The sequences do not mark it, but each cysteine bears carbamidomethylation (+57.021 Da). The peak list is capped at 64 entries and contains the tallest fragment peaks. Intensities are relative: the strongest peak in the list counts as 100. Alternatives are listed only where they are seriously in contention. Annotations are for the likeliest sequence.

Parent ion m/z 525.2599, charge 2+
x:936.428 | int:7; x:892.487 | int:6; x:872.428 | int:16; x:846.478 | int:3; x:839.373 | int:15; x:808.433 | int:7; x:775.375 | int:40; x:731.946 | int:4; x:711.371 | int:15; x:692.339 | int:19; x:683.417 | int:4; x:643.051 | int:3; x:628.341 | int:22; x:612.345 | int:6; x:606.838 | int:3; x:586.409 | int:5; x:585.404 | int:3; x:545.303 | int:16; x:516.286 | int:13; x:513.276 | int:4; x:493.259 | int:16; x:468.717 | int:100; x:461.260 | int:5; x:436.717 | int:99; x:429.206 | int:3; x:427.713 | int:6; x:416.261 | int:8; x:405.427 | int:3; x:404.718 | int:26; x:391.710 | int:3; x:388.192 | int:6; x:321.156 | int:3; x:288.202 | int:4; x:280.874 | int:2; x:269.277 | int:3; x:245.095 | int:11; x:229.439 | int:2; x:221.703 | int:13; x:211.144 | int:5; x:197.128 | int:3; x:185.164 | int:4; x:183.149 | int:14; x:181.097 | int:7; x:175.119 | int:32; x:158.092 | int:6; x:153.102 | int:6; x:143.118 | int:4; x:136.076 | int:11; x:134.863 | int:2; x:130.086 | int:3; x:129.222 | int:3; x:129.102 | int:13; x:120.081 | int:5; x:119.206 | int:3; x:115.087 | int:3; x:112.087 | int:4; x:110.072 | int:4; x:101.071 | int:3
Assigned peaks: 101.071 imm Q, 112.087 imm R-NH3, 158.092 y1-NH3, 175.119 y1, 183.149 a2, 211.144 b2, 288.202 y2, 416.261 y3, 436.717 y7-CH4SO(2+), 468.717 y7(2+), 493.259 parent-CH4SO(2+), 545.303 y4, 628.341 y5-CH4SO, 692.339 y5, 775.375 y6-CH4SO, 839.373 y6, 872.428 y7-CH4SO, 936.428 y7
Leading candidate: LPM(+15.99)M(+15.99)EQIR [0.99]
Theoretical neutral mass: 1048.5045 Da | Intensity explained: 65% | Bond coverage: 7 of 7 | Precursor neutral mass: 1048.505 Da | Order not fixed by the main ion series: none

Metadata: Conditions of this sample: organism: Homo sapiens; material: ancient dental calculus; protein fraction: insoluble (GuHCl). Digestion enzyme: trypsin.